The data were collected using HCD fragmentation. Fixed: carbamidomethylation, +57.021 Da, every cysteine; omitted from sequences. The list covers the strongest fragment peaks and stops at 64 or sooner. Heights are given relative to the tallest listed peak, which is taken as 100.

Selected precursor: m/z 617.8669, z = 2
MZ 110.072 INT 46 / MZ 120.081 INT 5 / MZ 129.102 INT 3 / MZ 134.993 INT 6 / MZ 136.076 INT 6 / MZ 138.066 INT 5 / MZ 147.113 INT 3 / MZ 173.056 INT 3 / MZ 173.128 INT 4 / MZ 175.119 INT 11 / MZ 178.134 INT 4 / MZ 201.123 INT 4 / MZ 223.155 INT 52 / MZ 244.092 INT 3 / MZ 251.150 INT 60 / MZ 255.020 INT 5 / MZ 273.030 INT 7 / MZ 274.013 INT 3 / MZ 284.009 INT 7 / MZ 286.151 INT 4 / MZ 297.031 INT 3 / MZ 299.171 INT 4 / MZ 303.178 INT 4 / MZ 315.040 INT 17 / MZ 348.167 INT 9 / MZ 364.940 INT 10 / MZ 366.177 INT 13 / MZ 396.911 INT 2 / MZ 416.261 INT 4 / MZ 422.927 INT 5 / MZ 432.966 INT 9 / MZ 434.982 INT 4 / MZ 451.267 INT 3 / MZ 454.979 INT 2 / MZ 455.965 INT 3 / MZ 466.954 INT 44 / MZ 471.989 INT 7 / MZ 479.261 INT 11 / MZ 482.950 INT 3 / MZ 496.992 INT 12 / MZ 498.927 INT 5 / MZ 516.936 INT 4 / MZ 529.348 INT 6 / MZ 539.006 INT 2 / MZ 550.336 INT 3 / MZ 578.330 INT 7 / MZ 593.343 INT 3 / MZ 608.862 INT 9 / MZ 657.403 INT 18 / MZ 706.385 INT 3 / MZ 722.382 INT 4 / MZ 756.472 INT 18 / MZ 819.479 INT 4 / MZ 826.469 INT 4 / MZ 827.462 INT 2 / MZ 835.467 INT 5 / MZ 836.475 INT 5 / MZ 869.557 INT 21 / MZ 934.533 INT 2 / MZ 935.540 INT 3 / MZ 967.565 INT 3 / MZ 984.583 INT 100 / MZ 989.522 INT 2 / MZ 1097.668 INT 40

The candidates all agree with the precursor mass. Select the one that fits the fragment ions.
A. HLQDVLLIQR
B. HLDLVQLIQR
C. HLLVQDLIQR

(B)

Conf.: 99%
Ion assignments:
110.072 → imm H
175.119 → y1
223.155 → a2
251.150 → b2
286.151 → y2-NH3
303.178 → y2
348.167 → b3-H2O
366.177 → b3
416.261 → y3
451.267 → a4
479.261 → b4
529.348 → y4
550.336 → a5
578.330 → b5
608.862 → prec-H2O²⁺
657.403 → y5
706.385 → b6
756.472 → y6
819.479 → b7
869.557 → y7
967.565 → y8-NH3
984.583 → y8
1097.668 → y9